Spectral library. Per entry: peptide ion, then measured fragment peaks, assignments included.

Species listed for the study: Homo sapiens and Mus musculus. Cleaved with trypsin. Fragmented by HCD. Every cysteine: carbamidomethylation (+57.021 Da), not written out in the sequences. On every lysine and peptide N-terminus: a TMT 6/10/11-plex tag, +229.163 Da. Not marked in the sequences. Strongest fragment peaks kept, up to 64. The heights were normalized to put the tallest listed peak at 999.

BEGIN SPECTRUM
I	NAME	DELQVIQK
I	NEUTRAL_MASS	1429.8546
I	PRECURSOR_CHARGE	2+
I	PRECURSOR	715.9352
mass | INTENSITY | Annotation
110.071 | 161 | 
120.080 | 50 | 
158.092 | 48 | 
173.149 | 50 | 
175.119 | 143 | 
176.159 | 53 | 
186.153 | 54 | 
188.159 | 81 | 
230.170 | 999 | cleaved tag
248.180 | 127 | 
273.212 | 111 | 
299.164 | 56 | 
312.660 | 49 | 
317.203 | 88 | a1
345.197 | 439 | b1
376.276 | 532 | y1
390.200 | 68 | 
404.232 | 58 | 
446.245 | 234 | a2
460.247 | 52 | 
474.240 | 548 | b2
487.308 | 105 | y2-NH3
504.334 | 487 | y2
517.317 | 101 | 
559.330 | 95 | a3
560.277 | 50 | 
587.324 | 341 | b3
600.302 | 71 | 
604.354 | 69 | 
617.418 | 415 | y3
624.314 | 106 | 
625.316 | 114 | 
626.315 | 117 | 
630.400 | 108 | 
657.375 | 61 | 
687.385 | 145 | 
707.409 | 208 | 
743.483 | 78 | 
774.426 | 77 | 
786.454 | 108 | a5
803.884 | 66 | 
812.402 | 56 | 
814.450 | 654 | b5
827.515 | 64 | y5-NH3
844.543 | 173 | y5
867.917 | 49 | 
872.529 | 68 | 
927.532 | 289 | b6
957.624 | 101 | y6
1001.561 | 52 | 
1002.527 | 51 | 
1055.589 | 117 | b7
1073.602 | 59 | 
1086.672 | 84 | y7
1201.676 | 67 | 
1255.716 | 49 | 
1256.694 | 61 | 
1272.723 | 124 | 
1273.715 | 285 | 
1274.703 | 287 | 
1275.730 | 207 | 
1276.726 | 280 | 
1277.698 | 128 | 
1302.669 | 78 | 
END SPECTRUM
Reliability: 99%

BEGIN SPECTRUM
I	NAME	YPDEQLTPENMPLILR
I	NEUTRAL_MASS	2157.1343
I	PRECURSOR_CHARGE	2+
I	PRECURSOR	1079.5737
mass | INTENSITY | Annotation
173.149 | 40 | 
175.119 | 161 | y1
175.156 | 32 | 
176.159 | 40 | 
183.149 | 35 | int PL-CO
186.153 | 34 | 
188.159 | 61 | 
211.144 | 91 | int PL
213.087 | 58 | int PD
227.102 | 41 | int PE
229.166 | 30 | 
230.170 | 999 | cleaved tag
271.177 | 31 | y2-NH3
288.203 | 37 | y2
324.228 | 59 | int PLI
341.146 | 105 | int PEN
342.130 | 68 | int PDE
359.157 | 36 | 
365.239 | 400 | a1
376.275 | 46 | 
393.234 | 512 | b1
442.194 | 32 | int TPEN
470.188 | 95 | int PDEQ
472.185 | 54 | int PENM
538.776 | 33 | 
555.278 | 28 | 
564.763 | 31 | 
583.271 | 34 | int PDEQL
594.398 | 67 | y5-NH3
605.313 | 260 | b3
611.424 | 119 | y5
648.807 | 26 | 
666.309 | 35 | 
682.325 | 26 | int PENMPL
684.321 | 31 | int PDEQLT
706.360 | 39 | a4
734.354 | 91 | b4
742.465 | 48 | y6
795.403 | 26 | 
834.417 | 40 | a5
839.479 | 36 | y7-NH3
856.507 | 124 | y7
862.414 | 136 | b5
902.420 | 54 | 
947.501 | 37 | a6
975.497 | 105 | b6
1032.526 | 61 | 
1048.551 | 33 | a7
1057.557 | 35 | 
1058.534 | 39 | b7-H2O
1065.569 | 26 | y9-NH3
1076.544 | 161 | b7
1082.601 | 308 | y9
1139.621 | 47 | 
1183.647 | 110 | y10
1296.730 | 89 | y11
1407.759 | 28 | y12-NH3
1416.680 | 31 | b10
1424.788 | 73 | y12
1547.730 | 28 | b11
1553.832 | 177 | y13
1668.857 | 27 | y14
1721.874 | 35 | 
1765.908 | 302 | y15
END SPECTRUM
Reliability: 99%

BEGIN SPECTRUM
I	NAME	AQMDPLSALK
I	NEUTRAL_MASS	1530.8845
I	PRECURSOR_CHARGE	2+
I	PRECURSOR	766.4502
mass | INTENSITY | Annotation
120.080 | 23 | 
136.075 | 33 | 
148.579 | 20 | 
173.150 | 26 | 
175.119 | 32 | 
176.159 | 41 | 
178.294 | 25 | 
188.159 | 48 | 
230.170 | 763 | cleaved tag
248.180 | 100 | 
273.212 | 115 | a1
301.207 | 238 | b1
326.170 | 28 | int DPL
343.254 | 37 | 
369.215 | 35 | int PLSA
376.275 | 450 | y1
401.272 | 72 | a2
429.265 | 260 | b2
447.314 | 100 | 
472.720 | 28 | 
473.333 | 30 | 
489.360 | 198 | y2
499.349 | 29 | 
532.314 | 65 | a3
560.304 | 111 | b3
560.397 | 158 | y3
577.331 | 29 | 
603.347 | 66 | 
647.428 | 161 | y4
658.300 | 32 | b4-NH3
675.333 | 999 | b4
700.436 | 49 | 
757.448 | 54 | parent-H2O^2
757.946 | 80 | parent-H2O^2+i
760.501 | 36 | 
772.373 | 44 | 
839.560 | 40 | y6-H2O
857.565 | 868 | y6
885.473 | 37 | b6
886.497 | 45 | 
904.505 | 44 | 
972.571 | 113 | 
1025.521 | 52 | b8-H2O
1043.534 | 101 | b8
1103.613 | 51 | 
1156.621 | 55 | b9
1231.689 | 38 | y9
1302.703 | 58 | 
1373.751 | 115 | 
1374.766 | 244 | 
1376.773 | 167 | 
END SPECTRUM
Reliability: 99%

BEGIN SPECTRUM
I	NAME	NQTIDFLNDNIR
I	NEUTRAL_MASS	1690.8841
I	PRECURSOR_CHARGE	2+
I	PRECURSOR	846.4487
mass | INTENSITY | Annotation
110.071 | 115 | 
120.080 | 136 | imm F
158.092 | 55 | y1-NH3
175.118 | 551 | y1
175.156 | 54 | 
176.159 | 68 | 
178.295 | 108 | 
195.658 | 54 | 
200.139 | 63 | 
230.078 | 62 | 
230.148 | 74 | 
230.169 | 999 | cleaved tag
232.139 | 298 | 
248.179 | 57 | 
271.176 | 60 | y2-NH3
316.217 | 110 | a1
344.212 | 281 | b1
376.274 | 291 | 
383.132 | 68 | 
385.218 | 104 | y3-NH3
392.947 | 59 | 
402.245 | 592 | y3
444.277 | 116 | a2
450.683 | 57 | 
463.306 | 122 | 
472.272 | 275 | b2
475.343 | 102 | 
513.313 | 92 | 
524.770 | 98 | 
573.318 | 174 | b3
581.303 | 87 | 
649.373 | 64 | 
686.398 | 64 | b4
687.408 | 64 | 
703.438 | 74 | 
744.410 | 62 | 
756.292 | 95 | 
801.430 | 454 | b5
821.384 | 59 | 
824.947 | 85 | 
837.941 | 93 | parent-NH3^2
838.438 | 357 | 
891.467 | 345 | y7
892.470 | 456 | 
921.521 | 64 | 
948.496 | 85 | b6
949.503 | 212 | 
1006.503 | 100 | y8
1007.503 | 147 | 
1062.552 | 66 | 
1120.575 | 99 | 
1209.616 | 64 | 
1221.647 | 148 | 
1290.639 | 91 | b9
1291.651 | 149 | 
1331.653 | 64 | y11-NH3
1348.700 | 76 | y11
1349.696 | 113 | y11+i
1405.702 | 76 | 
1463.717 | 107 | 
1518.753 | 85 | 
1534.761 | 243 | 
1535.768 | 398 | 
1538.762 | 300 | 
END SPECTRUM
Reliability: 99%